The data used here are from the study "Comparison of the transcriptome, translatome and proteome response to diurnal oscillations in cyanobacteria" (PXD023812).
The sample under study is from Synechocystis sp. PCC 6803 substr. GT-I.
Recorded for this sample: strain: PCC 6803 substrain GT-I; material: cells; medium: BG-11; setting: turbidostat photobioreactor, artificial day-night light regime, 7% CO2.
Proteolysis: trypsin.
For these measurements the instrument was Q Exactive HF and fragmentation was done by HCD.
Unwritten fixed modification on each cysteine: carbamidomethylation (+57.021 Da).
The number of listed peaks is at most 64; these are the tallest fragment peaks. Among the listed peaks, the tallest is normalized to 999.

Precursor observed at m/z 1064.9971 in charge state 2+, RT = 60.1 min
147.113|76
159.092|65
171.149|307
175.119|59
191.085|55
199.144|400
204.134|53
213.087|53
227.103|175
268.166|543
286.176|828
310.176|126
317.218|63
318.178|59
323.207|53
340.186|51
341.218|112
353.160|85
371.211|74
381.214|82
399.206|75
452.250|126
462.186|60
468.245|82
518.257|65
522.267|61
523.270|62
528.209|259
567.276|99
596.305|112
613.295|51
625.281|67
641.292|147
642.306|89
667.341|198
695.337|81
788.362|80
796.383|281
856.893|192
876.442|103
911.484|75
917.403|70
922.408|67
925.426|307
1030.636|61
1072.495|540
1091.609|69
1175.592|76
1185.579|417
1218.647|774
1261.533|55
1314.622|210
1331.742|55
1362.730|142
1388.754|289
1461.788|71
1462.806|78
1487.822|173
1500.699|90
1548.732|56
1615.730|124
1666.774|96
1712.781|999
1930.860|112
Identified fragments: 147.113 (y1+) | 310.176 (y2+) | 381.214 (y3+) | 452.250 (y4+) | 567.276 (y5+) | 695.337 (y6+) | 796.383 (y7+) | 925.426 (y8+) | 1072.495 (y9+) | 1185.579 (y10+) | 1314.622 (y11+) | 1500.699 (y12+) | 1615.730 (y13+) | 1712.781 (y14+) | 856.893 (y14++) | 922.408 (y15++) | 1930.860 (y16+) | 199.144 (b2+) | 286.176 (b3+) | 268.166 (b3-H2O+) | 399.206 (b4-H2O+) | 171.149 (a2+) | 213.087 (internal PS(fo)) | 528.209 (internal PS(fo)WE) | 641.292 (internal PS(fo)WEL) | 788.362 (internal PS(fo)WELF) | 159.092 (imm. W)
ID: VVSMPS(fo)WELFETQDAAYK (high, 90%)
Elemental formula: C97H141N21O31S; Calculated mass: 2127.9823 Da; Precursor error: -1.2 ppm; Share of listed intensity explained: 63%; Bonds covered: 16 of 17; Organism: Synechocystis sp.; Order not fixed by the main ion series: none